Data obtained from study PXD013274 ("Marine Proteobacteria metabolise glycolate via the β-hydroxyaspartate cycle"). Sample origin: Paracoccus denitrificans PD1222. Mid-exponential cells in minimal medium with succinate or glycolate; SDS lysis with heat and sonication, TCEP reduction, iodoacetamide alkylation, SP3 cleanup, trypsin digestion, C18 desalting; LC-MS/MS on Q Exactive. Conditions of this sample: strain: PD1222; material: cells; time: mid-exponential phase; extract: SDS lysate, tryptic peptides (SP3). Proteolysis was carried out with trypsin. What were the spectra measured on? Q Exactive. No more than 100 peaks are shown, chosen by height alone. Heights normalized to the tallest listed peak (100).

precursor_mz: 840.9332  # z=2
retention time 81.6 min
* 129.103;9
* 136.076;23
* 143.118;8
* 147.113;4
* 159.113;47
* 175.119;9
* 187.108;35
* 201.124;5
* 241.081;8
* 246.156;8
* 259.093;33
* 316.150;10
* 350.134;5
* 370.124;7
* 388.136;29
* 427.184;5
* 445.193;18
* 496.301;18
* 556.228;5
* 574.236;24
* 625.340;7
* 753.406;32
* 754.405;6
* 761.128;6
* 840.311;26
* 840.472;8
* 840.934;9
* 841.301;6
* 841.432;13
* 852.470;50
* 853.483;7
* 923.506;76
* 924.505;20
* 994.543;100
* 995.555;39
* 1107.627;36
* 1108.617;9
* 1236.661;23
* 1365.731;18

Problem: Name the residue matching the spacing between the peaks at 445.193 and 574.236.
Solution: Subtraction gives 129.043, which matches the residue mass of glutamate (E) (129.043).

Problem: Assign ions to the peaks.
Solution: 175.12 y1 +R | 246.16 y2 +A | 496.30 y4 +HL | 625.34 y5 +E | 753.41 y6 +Q | 852.47 y7 +V | 923.51 y8 +A | 994.54 y9 +A | 1107.63 y10 +I | 1236.66 y11 +E | 187.11 b2 +SV | 316.15 b3 +E | 445.19 b4 +E | 574.24 b5 +E | 427.18 b4-H2O | 556.23 b5-H2O | 159.11 a2 | 840.93 parent²⁺ | 241.08 internal EE-H2O | 259.09 internal EE | 370.12 internal EEE-H2O | 388.14 internal EEE | 754.41 y6 13C | 841.43 parent²⁺ 13C | 924.51 y8 13C | 995.56 y9 13C

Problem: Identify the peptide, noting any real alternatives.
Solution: SVEEEIAAVQEHLAR
Confidence: near certain, 99%
Other candidates: nothing close